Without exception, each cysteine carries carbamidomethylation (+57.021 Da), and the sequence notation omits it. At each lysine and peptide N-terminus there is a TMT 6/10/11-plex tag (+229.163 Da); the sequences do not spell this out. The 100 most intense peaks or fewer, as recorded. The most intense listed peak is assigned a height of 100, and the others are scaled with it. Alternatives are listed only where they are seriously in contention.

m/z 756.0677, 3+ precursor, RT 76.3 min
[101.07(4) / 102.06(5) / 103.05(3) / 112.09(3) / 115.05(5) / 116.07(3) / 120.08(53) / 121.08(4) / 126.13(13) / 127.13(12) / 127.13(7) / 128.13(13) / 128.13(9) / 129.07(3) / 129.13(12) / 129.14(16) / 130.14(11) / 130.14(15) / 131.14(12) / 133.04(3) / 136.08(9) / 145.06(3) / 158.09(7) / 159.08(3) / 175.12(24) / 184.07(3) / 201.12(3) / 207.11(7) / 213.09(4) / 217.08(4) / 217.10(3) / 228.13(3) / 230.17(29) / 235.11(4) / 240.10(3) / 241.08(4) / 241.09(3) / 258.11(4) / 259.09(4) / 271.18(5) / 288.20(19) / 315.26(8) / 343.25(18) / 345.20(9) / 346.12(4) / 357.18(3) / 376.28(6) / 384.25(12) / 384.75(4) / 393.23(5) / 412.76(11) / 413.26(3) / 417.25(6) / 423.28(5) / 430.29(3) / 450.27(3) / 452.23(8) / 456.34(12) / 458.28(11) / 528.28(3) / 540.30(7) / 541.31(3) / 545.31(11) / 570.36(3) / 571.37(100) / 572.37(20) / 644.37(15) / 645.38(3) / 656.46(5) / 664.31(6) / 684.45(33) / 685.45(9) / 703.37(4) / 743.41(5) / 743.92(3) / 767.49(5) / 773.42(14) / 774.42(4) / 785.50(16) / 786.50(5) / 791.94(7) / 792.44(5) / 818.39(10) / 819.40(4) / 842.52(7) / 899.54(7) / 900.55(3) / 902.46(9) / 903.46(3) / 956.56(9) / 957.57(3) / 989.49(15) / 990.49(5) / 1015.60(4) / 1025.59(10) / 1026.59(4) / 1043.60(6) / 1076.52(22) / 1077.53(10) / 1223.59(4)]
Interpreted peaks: y1 (175.12), y2 (288.20), y3 (417.25), y4 (545.31), y5 (644.37), y6 (773.42), y7 (902.46), y8 (989.49), y9 (1076.52), y10 (1223.59), b1 (343.25), b2 (456.34), b3 (571.37), b4 (684.45), b5 (785.50), b6 (842.52), b7 (899.54), b8 (956.56), b9 (1043.60), y1-NH3 (158.09), y2-NH3 (271.18), y4-NH3 (528.28), b5-H2O (767.49), b9-H2O (1025.59), a1 (315.26), a4 (656.46), a9 (1015.60), internal GG (115.05), internal GS (145.06), internal TG (159.08), internal SF-CO (207.11), internal SE (217.08), internal SF-H2O (217.10), internal VQ (228.13), internal SF (235.11), internal QE-H2O (240.10), internal EE-H2O (241.08), internal QE (258.11), internal EE (259.09), internal SEE (346.12), internal EVQ (357.18), immonium Q (101.07), immonium E (102.06), immonium R-NH3 (112.09), immonium F (120.08), whole tag (230.17), reporter (126.13), reporter (127.13), reporter (127.13), reporter (128.13), reporter (128.13), reporter (129.13), reporter (129.14), reporter (130.14), reporter (130.14), reporter (131.14), immonium F isotope (121.08), b3 isotope (572.37), y5 isotope (645.38), b4 isotope (685.45), y6 isotope (774.42), b5 isotope (786.50), b7 isotope (900.55), y7 isotope (903.46), b8 isotope (957.57), y8 isotope (990.49), b9-H2O isotope (1026.59), y9 isotope (1077.53)
Best hit: IIDITGGGSFSSEEVQELR, probability 0.99
PTMs: only the fixed ones
Molecular formula: C95[13C]4H161N24[15N]O35
Monoisotopic mass: 2265.1691 Da
Error: +5.3 ppm
Explained intensity: 81%
Bond coverage: 18 of 18
Taxon: Mus musculus

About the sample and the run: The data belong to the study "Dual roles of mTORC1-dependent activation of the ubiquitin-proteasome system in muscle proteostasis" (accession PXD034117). The sample is from Mus musculus. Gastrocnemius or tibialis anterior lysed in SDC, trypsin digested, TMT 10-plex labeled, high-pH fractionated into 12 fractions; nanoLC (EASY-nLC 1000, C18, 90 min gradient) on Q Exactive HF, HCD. The sample: material: skeletal muscle. The enzyme used for digestion was trypsin. The measurements were made on Q Exactive HF.